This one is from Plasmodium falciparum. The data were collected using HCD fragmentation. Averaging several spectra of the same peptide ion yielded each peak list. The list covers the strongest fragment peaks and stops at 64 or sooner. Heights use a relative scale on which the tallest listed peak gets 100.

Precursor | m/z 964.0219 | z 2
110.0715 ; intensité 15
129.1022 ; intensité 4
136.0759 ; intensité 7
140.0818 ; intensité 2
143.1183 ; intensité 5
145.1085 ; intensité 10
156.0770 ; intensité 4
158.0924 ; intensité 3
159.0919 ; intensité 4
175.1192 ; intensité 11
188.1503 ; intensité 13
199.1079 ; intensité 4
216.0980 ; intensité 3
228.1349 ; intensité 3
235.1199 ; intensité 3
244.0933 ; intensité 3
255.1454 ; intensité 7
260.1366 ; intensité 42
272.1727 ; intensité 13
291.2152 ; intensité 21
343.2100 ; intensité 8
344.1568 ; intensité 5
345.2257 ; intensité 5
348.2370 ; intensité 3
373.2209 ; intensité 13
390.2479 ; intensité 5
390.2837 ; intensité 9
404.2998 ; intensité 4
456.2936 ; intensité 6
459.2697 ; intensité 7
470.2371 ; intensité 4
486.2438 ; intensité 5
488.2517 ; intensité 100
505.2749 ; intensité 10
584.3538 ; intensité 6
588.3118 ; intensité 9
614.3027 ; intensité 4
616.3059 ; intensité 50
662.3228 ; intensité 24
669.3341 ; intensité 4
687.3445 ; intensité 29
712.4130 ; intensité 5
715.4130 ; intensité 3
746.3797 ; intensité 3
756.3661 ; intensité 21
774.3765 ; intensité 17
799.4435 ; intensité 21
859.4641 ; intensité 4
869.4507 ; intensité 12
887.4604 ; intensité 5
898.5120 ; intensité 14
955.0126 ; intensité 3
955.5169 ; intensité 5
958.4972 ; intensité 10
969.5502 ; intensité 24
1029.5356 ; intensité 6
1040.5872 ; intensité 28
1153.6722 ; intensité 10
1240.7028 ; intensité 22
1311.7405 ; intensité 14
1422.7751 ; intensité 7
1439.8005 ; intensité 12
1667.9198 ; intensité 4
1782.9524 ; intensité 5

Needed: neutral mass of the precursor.
1926.029 Da, the result of (m/z minus 1.00728) times 2.

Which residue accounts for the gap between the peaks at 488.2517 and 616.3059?
The peaks are 128.0542 apart, matching glutamine (Q) with residue mass 128.0586.

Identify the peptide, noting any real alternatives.
[+144.1021]-DLDQASLAAVSQQLAPR
Probability correct: 99%

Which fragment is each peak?
y1 175.1192 | y2 272.1727 | y3 343.2100 | y4 456.2936 | y5 584.3538 | y6 712.4130 | y7 799.4435 | y8 898.5120 | y9 969.5502 | y10 1040.5872 | y11 1153.6722 | y12 1240.7028 | y13 1311.7405 | y14 1439.8005 | y16 1667.9198 | b1 260.1366 | b2 373.2209 | b3 488.2517 | b4 616.3059 | b5 687.3445 | b6 774.3765 | b7 887.4604 | b8 958.4972 | b9 1029.5356 | y1-17 158.0924 | y2-17 255.1454 | y14-17 1422.7751 | b3-18 470.2371 | b5-18 669.3341 | b6-18 756.3661 | b7-18 869.4507 | a2 345.2257 | a4 588.3118 | a6 746.3797 | a7 859.4641 | prec-18^2 955.0126 | prec-17^2 955.5169 | internal SQ 216.0980 | internal DQ 244.0933 | internal SQQ 344.1568 | cleaved tag 145.1085

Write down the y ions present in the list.
y1, y2, y3, y4, y5, y6, y7, y8, y9, y10, y11, y12, y13, y14 and y16.

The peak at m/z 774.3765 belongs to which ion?
Ion b6 is the peak at m/z 774.3765: the first 6 residues (DLDQAS), charge 1+.

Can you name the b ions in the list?
b1, b2, b3, b4, b5, b6, b7, b8 and b9.